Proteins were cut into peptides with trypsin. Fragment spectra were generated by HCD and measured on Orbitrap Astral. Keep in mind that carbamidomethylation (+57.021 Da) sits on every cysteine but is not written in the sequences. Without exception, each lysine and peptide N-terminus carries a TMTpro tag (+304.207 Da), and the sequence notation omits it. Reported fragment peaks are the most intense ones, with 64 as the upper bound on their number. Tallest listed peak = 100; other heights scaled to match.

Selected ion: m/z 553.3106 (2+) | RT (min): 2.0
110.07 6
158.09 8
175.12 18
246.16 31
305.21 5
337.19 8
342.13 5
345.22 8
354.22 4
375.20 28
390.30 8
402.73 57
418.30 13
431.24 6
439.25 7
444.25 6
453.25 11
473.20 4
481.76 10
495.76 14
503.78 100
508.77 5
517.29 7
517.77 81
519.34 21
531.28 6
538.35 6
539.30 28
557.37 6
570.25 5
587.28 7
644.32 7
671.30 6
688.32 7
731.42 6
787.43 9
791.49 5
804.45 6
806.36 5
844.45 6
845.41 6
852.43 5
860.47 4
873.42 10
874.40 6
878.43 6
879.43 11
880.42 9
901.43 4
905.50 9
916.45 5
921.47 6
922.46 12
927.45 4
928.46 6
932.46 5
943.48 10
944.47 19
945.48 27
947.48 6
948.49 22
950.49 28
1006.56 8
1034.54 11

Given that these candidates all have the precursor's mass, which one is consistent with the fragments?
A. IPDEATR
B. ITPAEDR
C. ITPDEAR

C, that is, ITPDEAR. Matched b and y ions per candidate: 3 for A, 5 for B and 9 for C.

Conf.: 95%
Peak annotations: y1+ at 175.12, y2+ at 246.16, y3+ at 375.20, y5+ at 587.28, y6+ at 688.32, b1+ at 418.30, b2+ at 519.34, b4+ at 731.42, b5+ at 860.47, y1-NH3+ at 158.09, y4-NH3+ at 473.20, y5-NH3+ at 570.25, y6-NH3+ at 671.30, a1+ at 390.30, int PDE at 342.13, tag ion at 305.21